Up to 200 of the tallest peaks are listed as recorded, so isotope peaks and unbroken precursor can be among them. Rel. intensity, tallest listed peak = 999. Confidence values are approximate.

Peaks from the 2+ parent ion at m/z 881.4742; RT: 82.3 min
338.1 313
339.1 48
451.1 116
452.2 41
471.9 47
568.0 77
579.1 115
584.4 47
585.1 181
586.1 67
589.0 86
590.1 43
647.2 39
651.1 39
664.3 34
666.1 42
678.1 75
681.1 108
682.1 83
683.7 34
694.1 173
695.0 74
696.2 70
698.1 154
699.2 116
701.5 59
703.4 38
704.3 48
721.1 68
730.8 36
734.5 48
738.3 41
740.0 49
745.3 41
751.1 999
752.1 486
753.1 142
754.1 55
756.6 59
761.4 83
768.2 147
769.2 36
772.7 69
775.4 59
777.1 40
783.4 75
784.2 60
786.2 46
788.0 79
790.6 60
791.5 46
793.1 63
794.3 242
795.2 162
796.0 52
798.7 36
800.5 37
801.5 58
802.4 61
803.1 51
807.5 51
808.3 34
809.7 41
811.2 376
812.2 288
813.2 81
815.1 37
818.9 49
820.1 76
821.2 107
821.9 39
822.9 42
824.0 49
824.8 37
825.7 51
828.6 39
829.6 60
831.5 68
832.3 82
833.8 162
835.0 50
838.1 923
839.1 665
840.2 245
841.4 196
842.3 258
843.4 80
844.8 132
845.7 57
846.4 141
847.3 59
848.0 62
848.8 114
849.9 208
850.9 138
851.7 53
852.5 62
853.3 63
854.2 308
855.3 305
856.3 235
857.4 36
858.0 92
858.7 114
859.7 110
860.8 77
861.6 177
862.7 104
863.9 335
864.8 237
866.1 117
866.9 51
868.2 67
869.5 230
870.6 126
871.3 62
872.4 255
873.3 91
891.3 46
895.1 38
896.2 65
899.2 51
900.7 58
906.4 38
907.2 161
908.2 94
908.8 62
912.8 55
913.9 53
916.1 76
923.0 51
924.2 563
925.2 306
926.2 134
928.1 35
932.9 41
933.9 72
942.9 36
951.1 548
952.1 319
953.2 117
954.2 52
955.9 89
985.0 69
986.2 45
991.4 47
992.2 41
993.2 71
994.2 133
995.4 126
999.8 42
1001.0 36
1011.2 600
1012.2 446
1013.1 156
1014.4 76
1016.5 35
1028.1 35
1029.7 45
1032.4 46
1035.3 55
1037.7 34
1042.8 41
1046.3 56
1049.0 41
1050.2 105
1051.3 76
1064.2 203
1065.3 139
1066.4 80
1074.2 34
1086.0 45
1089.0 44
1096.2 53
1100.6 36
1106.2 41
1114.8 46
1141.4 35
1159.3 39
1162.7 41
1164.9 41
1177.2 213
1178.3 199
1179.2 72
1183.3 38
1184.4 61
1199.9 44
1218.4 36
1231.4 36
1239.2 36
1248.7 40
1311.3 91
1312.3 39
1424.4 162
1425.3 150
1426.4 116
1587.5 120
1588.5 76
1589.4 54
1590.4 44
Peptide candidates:
* DIENILILSGDQLYR	99%
PTMs: none
Elemental formula: C78H128N20O26
Monoisotopic mass: 1760.9309 Da
Error: +1.7 ppm
Explained intensity: 42%
Backbone bonds with an ion: 11 of 14
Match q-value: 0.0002
Neutral mass: 1760.934 Da
Explained peaks:
y6	751.1
y7	838.1
b9	1011.2
b8	924.2
y8	951.1
y6 isotope	752.1
b9 isotope	1012.2
b7	811.2
y8 isotope	952.1
y2	338.1
b8 isotope	925.2
precursor-H2O++	872.4
y10	1177.2
y9	1064.2
y10 isotope	1178.3
b5	585.1
y5	694.1
b13	1424.4
b8-NH3	907.2
b6	698.1
b13 isotope	1425.3
y9 isotope	1065.3
b14	1587.5
y3	451.1
y4	579.1
b6-NH3	681.1
b10-H2O	1050.2
b8-NH3 isotope	908.2
b12	1311.3
y10++	589.0
b5-NH3	568.0
y7-H2O	820.1
b14 isotope	1588.5
y5 isotope	695.0
b5 isotope	586.1
b7-H2O	793.1
y9-H2O	1046.3
b4	471.9
y3 isotope	452.2
b12 isotope	1312.3
b11	1183.3

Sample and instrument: Enzyme used for proteolysis: trypsin. Which fragmentation method? CID. Fragment masses are of low resolution, good to about 0.5 m/z.